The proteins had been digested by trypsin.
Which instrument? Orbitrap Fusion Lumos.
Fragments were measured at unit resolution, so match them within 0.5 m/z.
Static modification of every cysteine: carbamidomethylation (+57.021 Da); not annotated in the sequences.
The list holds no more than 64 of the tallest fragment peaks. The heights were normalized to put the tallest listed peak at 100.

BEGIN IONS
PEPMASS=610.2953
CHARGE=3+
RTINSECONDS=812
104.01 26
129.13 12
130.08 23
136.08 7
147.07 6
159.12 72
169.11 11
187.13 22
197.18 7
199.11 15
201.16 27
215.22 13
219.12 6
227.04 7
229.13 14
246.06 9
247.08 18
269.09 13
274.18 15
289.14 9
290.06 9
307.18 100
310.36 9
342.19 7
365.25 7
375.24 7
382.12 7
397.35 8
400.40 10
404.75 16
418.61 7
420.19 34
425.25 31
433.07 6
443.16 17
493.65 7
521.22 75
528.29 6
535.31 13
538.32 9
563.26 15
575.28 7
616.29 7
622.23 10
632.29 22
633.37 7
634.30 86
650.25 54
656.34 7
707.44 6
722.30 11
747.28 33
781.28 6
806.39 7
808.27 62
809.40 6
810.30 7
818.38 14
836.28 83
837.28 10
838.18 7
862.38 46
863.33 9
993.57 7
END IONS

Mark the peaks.
mz,ion
104.01,immonium M
129.13,y1-H2O
130.08,y1-NH3
136.08,immonium Y
147.07,y1
159.12,immonium W
269.09,b2-NH3
289.14,y2-H2O
307.18,y2
382.12,b3-H2O
418.61,b6(2+)
420.19,y3
521.22,y4
563.26,b4
616.29,y5-H2O
622.23,a5
632.29,b5-H2O
633.37,b5-H2O M+1
634.30,y5
650.25,b5
747.28,y6
808.27,a6
818.38,b6-H2O
836.28,b6
837.28,b6 M+1
862.38,y7
863.33,y7 M+1
993.57,y8

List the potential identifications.
  ERNYSWMDIITICK (0.99)

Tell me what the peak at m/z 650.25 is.
The ion b5 accounts for m/z 650.25: the first 5 residues (ERNYS), charge 1+.

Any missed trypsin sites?
The number of missed sites is 1: after R2.

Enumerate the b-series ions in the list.
b4, b5 and b6.